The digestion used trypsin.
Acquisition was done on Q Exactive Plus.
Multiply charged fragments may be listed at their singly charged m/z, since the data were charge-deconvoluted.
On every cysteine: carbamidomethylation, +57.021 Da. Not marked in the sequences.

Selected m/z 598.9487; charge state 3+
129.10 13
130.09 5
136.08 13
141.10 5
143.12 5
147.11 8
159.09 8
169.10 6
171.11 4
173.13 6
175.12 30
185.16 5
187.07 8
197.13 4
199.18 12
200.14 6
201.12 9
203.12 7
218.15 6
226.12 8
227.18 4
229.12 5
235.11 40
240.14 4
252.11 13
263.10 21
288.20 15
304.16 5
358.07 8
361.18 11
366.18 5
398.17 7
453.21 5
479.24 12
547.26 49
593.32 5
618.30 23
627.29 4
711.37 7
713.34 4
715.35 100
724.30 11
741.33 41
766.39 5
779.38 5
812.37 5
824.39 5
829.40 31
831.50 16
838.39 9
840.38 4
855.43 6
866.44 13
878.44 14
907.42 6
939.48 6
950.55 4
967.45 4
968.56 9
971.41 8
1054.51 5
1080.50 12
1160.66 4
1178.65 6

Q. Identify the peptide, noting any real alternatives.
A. DFLNHNPQNPAWADR
Assignment confidence: 99%

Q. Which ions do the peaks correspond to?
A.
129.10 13 none
130.09 5 none
136.08 13 none
141.10 5 int PA-CO
143.12 5 none
147.11 8 none
159.09 8 imm W
169.10 6 int PA
171.11 4 none
173.13 6 none
175.12 30 y1+
185.16 5 none
187.07 8 int AD
197.13 4 none
199.18 12 none
200.14 6 none
201.12 9 none
203.12 7 none
218.15 6 none
226.12 8 int PQ
227.18 4 none
229.12 5 none
235.11 40 a2+
240.14 4 none
252.11 13 int NH
263.10 21 b2+
288.20 15 none
304.16 5 none
358.07 8 none
361.18 11 y3+
366.18 5 none
398.17 7 none
453.21 5 none
479.24 12 y8++
547.26 49 y4+
593.32 5 none
618.30 23 y5+
627.29 4 b5+
711.37 7 none
713.34 4 a6+
715.35 100 y6+
724.30 11 b6-NH3+
741.33 41 b6+
766.39 5 none
779.38 5 none
812.37 5 y7-NH3+
824.39 5 none
829.40 31 y7+
831.50 16 none
838.39 9 b7+
840.38 4 none
855.43 6 none
866.44 13 none
878.44 14 none
907.42 6 none
939.48 6 none
950.55 4 none
967.45 4 none
968.56 9 none
971.41 8 none
1054.51 5 y9+
1080.50 12 b9+
1160.66 4 none
1178.65 6 none